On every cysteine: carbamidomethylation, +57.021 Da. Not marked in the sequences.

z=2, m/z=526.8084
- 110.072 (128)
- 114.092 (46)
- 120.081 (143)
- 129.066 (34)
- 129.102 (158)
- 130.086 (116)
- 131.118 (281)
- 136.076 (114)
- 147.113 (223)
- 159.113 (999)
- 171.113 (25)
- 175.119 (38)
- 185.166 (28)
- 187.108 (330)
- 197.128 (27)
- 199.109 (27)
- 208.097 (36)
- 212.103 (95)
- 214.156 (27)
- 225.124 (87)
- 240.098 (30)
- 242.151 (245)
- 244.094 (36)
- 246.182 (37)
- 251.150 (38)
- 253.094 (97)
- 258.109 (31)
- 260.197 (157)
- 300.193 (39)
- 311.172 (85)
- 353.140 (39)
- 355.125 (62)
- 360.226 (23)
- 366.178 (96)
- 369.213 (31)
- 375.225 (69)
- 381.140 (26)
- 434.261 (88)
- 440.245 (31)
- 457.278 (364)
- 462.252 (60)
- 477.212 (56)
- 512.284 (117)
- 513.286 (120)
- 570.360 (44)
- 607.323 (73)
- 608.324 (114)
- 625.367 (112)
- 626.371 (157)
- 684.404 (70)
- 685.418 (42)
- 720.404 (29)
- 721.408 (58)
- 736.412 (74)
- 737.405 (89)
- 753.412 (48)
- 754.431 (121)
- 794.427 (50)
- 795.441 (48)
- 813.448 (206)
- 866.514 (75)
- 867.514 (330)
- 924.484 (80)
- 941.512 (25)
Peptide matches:
1. SVLQLHDLK 99%
Modifications: none
Intensity explained: 39%
Order not shown by the fragments: S1-V2
Peak labels: 110.07 is imm(H) | 129.10 is y1-H2O | 130.09 is y1-NH3 | 147.11 is y1 | 159.11 is a2 | 187.11 is b2 | 260.20 is y2 | 300.19 is b3 | 366.18 is int LHD | 375.23 is y3 | 512.28 is y4 | 625.37 is y5 | 866.51 is y7
Probable co-eluting peptide: LQENLPNVK [z=2] - 242.15 is b2 | 246.18 is y2 | 360.23 is y3 | 457.28 is y4 | 570.36 is y5 | 684.40 is y6 | 813.45 is y7 | 941.51 is y8

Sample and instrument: This one is from Bombyx mori. Sample details: material: whole animal; time: egg, freshly laid (white); stage: egg. Digested with trypsin. Fragmentation: HCD; instrument: Orbitrap Exploris 480.